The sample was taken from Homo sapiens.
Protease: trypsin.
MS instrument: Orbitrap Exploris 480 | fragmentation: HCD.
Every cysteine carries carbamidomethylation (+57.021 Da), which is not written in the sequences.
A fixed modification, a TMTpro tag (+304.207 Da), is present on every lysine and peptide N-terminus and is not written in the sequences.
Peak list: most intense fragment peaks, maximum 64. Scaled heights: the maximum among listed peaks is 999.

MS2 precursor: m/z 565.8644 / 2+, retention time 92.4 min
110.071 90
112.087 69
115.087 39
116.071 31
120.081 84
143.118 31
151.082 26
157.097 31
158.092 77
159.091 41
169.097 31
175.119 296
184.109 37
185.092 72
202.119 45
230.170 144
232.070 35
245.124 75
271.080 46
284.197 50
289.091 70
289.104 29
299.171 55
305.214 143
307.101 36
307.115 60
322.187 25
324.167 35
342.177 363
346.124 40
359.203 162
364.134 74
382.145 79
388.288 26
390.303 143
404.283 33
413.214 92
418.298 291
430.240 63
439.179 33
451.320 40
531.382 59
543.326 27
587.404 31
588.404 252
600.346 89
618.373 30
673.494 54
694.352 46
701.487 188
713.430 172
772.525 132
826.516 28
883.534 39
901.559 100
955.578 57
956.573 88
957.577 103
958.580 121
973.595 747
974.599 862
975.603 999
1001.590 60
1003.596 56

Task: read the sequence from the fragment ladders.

Given a precursor m/z of 565.8644 and a charge of 2+, the neutral mass equals 1129.714 Da.

Starting from water plus a proton (19.018), the y series reads from the C-terminus:
y1 175.119: +156.101 = R
y3 359.203: +184.084 = maybe P + S; order not shown
y4 430.240: +71.037 = A
y5 543.326: +113.086 = L/I
y6 600.346: +57.020 = G
y7 713.430: +113.084 = L/I
Going from the last y ion to the whole peptide (MH+): 417.29 = L/I with the terminal +304.21

The b-ion series, read from the N-terminus, with a start of 1.007 (one proton):
b1 418.298: +417.291 = L/I with the terminal +304.21
b2 531.382: +113.084 = L/I
b3 588.404: +57.022 = G
b4 701.487: +113.083 = L/I
b5 772.525: +71.038 = A
MH+ less water exceeds the last b ion by 340.19, corresponding to an unresolved gap

From these steps alone: LLGLA[184.084 Da]R. I and L are not distinguished.

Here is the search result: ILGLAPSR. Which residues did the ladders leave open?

The gap of 184.084 is PS, calculated 184.085.
Its calculated mass is 1129.714 Da, and the precursor gives 1129.714.

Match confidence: almost certain
Peak assignments:
- 112.087: R-NH3 immonium
- 158.092: y1-NH3+
- 175.119: y1+
- 245.124: y2-NH3+
- 284.197: internal LGL
- 305.214: whole tag
- 342.177: y3-NH3+
- 359.203: y3+
- 390.303: a1+
- 413.214: y4-NH3+
- 418.298: b1+
- 430.240: y4+
- 531.382: b2+
- 543.326: y5+
- 588.404: b3+
- 600.346: y6+
- 673.494: a4+
- 701.487: b4+
- 713.430: y7+
- 772.525: b5+